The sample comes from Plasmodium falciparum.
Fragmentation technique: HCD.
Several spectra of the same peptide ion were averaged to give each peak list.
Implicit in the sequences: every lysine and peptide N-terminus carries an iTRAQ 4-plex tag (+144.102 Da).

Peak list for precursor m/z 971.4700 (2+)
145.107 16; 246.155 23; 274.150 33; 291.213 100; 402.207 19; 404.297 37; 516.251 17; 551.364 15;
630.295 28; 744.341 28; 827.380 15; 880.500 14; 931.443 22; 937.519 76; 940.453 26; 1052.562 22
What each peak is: cleaved tag = 145.107 | a1 = 246.155 | b1 = 274.150 | y1 = 291.213 | b2 = 402.207 | y2 = 404.297 | b3 = 516.251 | y3 = 551.364 | b4 = 630.295 | b5 = 744.341 | b6-CH4SO = 827.380 | y7 = 880.500 | y8 = 937.519
Leading candidate: EQNNNM(+15.99)NGGGTNFIK
Conf.: 99%
Competing matches: -
Modifications: oxidation on M6 | Elemental formula: C74[13C]6H128N24[15N]2O28S | Calculated mass: 1940.9254 Da | Backbone bonds with an ion: 10 of 14